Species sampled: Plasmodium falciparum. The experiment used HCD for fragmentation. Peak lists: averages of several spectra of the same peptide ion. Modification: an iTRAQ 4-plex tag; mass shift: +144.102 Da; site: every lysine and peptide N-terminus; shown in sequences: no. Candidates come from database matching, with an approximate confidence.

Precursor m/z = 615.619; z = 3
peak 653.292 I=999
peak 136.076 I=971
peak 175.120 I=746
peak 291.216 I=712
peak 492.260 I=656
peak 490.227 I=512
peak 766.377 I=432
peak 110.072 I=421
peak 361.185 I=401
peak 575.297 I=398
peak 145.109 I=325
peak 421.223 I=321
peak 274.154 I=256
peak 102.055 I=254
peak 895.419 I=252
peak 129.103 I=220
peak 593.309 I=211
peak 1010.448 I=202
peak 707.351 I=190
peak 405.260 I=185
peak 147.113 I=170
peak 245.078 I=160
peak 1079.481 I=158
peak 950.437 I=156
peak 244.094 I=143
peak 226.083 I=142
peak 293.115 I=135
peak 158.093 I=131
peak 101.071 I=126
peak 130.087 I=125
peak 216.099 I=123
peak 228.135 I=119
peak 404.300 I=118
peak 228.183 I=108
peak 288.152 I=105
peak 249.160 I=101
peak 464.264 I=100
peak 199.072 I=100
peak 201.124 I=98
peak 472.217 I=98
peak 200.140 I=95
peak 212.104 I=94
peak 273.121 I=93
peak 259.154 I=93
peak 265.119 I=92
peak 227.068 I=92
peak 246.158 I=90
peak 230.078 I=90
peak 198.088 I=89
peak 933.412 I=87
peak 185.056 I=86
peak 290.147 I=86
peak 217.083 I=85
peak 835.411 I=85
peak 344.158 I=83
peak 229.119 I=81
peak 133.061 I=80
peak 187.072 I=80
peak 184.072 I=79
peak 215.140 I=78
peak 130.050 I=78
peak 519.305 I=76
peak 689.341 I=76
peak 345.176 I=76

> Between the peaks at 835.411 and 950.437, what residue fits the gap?
Taking the difference yields 115.026, in agreement with aspartate (D), residue mass 115.027.

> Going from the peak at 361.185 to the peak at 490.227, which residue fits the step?
The gap equals 129.042 and corresponds to glutamate (E), which has a residue mass of 129.043.

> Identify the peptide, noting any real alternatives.
1) EFATNQDELYEADR	99%

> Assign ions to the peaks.
101.071 -> imm Q, 102.055 -> imm E, 136.076 -> imm Y, 145.109 -> cleaved tag, 158.093 -> y1-NH3, 175.120 -> y1, 187.072 -> internal AD, 198.088 -> internal TN-H2O, 216.099 -> internal TN, 217.083 -> internal DE-CO, 227.068 -> internal DE-H2O, 244.094 -> internal QD, 245.078 -> internal DE, 246.158 -> a1, 265.119 -> internal YE-CO, 273.121 -> y2-NH3, 274.154 -> b1, 290.147 -> y2, 293.115 -> internal YE, 344.158 -> y3-NH3, 361.185 -> y3, 421.223 -> b2, 464.264 -> a3, 472.217 -> y4-H2O, 490.227 -> y4, 492.260 -> b3, 575.297 -> b4-H2O, 593.309 -> b4, 653.292 -> y5, 689.341 -> b5-H2O, 707.351 -> b5, 766.377 -> y6, 835.411 -> b6, 895.419 -> y7, 933.412 -> b7-NH3, 950.437 -> b7, 1010.448 -> y8, 1079.481 -> b8

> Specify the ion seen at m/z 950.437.
Peak at m/z 950.437, assigned b7: the first 7 residues (EFATNQD), charge 1+.

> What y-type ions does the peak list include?
y1, y2, y3, y4, y5, y6, y7 and y8.

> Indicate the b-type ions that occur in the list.
b1, b2, b3, b4, b5, b6, b7 and b8.